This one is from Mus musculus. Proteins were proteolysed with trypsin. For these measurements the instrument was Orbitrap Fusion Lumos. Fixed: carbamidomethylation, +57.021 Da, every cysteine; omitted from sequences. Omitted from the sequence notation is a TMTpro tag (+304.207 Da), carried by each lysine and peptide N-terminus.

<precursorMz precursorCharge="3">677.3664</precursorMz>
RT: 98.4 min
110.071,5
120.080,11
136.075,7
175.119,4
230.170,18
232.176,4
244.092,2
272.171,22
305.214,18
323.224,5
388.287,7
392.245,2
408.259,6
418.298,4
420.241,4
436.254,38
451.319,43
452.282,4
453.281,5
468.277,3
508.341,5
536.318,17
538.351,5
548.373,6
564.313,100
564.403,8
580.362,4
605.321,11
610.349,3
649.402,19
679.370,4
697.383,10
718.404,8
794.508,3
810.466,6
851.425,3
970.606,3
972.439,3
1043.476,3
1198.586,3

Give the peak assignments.
immonium F = 120.080 | immonium Y = 136.075 | y1 = 175.119 | y2 = 272.171 | intact tag = 305.214 | b1 = 452.282 | b3 = 610.349 | b4-H2O = 679.370 | b4 = 697.383 | b5 = 810.466 | y7 = 851.425

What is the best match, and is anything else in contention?
  FTGSIQQLTIYSDPR [secure]

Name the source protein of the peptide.
Collagen alpha-1(XV) chain (Col15a1, O35206), residues 215 to 229.

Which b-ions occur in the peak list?
b1, b3, b4 and b5.